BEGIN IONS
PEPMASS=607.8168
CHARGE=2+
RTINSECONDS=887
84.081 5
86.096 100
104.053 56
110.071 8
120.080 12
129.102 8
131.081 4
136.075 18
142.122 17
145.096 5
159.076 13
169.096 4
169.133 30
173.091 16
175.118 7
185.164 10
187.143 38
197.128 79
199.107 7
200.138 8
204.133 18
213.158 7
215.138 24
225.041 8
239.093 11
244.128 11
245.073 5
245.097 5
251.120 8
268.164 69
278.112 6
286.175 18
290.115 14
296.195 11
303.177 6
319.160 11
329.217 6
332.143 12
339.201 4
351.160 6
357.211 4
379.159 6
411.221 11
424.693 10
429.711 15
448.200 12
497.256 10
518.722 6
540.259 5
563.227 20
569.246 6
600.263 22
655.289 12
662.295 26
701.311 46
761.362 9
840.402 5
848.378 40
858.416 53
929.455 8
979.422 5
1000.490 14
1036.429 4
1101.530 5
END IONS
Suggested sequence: ITAAPVVDEN[+0.9840]GK
Assignment confidence: confident
Mods: deamidation on N10; Formula: C52H87N13O20; Mass error: +0.0 ppm; Cleavages seen: 10 of 11; Precursor neutral mass: 1213.619 Da; Residues whose order the peaks leave open: G11-K12
Peak annotations:
84.081	imm. K-NH3
86.096	imm. L/I
129.102	y1-H2O
145.096	int TA-CO
169.096	int AP
173.091	int TA
187.143	a2
197.128	b2-H2O
204.133	y2
215.138	b2
244.128	int TAA
245.073	int DE
268.164	b3-H2O
286.175	b3
296.195	int PVV
319.160	y3
329.217	a4
339.201	b4-H2O
357.211	b4
411.221	int PVVD
429.711	y8++
448.200	y4
563.227	y5
655.289	int PVVDEN[+0.9840]
662.295	y6
761.362	y7
840.402	y8-H2O
858.416	y8
929.455	y9
1000.490	y10
1101.530	y11

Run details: The protease used was trypsin. Fragmentation was carried out by HCD.